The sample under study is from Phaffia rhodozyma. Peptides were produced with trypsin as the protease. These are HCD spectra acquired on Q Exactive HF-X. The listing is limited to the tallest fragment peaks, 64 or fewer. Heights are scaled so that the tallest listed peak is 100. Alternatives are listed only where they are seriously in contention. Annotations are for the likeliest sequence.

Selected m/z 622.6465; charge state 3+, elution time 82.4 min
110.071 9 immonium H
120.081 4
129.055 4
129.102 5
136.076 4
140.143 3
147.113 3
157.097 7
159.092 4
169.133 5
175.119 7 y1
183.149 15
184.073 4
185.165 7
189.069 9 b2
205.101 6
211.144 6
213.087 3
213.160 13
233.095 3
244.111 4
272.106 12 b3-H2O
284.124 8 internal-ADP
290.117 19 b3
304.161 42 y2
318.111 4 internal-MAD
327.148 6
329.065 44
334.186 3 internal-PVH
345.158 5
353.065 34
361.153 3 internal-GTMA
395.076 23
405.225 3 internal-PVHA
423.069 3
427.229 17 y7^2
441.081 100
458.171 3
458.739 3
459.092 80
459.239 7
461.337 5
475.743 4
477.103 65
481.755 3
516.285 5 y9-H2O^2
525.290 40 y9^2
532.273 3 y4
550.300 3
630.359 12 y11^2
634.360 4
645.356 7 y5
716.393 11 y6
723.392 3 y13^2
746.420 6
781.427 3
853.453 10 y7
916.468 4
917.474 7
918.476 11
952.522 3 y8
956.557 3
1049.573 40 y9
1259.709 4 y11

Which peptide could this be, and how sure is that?
MGTMADPIPVHAIIDER [0.99]

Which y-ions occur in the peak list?
y1, y2, y4, y5, y6, y7, y8, y9, y11 and y13.